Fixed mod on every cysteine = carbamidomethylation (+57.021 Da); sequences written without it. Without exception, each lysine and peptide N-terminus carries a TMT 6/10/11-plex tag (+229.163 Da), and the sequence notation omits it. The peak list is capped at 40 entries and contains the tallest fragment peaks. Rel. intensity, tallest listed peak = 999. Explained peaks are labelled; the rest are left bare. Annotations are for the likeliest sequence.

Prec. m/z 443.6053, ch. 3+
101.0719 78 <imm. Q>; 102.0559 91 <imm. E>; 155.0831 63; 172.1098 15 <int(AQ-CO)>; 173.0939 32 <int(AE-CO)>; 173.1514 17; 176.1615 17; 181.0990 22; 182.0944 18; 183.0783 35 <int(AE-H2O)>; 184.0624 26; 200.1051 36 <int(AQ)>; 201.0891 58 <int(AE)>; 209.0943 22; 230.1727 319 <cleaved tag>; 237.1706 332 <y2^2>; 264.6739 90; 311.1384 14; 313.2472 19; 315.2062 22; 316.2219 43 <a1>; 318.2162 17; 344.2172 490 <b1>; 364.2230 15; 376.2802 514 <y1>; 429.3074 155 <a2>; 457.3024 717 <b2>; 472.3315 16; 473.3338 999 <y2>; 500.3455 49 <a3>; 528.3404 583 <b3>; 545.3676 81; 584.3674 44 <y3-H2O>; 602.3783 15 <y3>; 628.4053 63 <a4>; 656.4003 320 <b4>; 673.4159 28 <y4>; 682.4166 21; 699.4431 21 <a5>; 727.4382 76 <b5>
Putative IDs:
- NLAQAEPK | confident
Modifications: only the fixed ones; Elemental formula: C53[13C]8H103N13[15N]2O17; Error: +5.7 ppm; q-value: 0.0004; Source protein: Pyruvate:ferredoxin oxidoreductase (Dhaf_0054, B8FY18)

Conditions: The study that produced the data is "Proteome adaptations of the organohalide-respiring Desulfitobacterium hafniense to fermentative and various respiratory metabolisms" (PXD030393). The biological source of the sample is Desulfitobacterium hafniense DCB-2. Conditions of this sample: strain: DCB-2; material: cells; extract: OFF-Gel peptide fraction; fraction: 06. The proteins underwent trypsin digestion. Instrument = Orbitrap Fusion Lumos; fragmentation = HCD.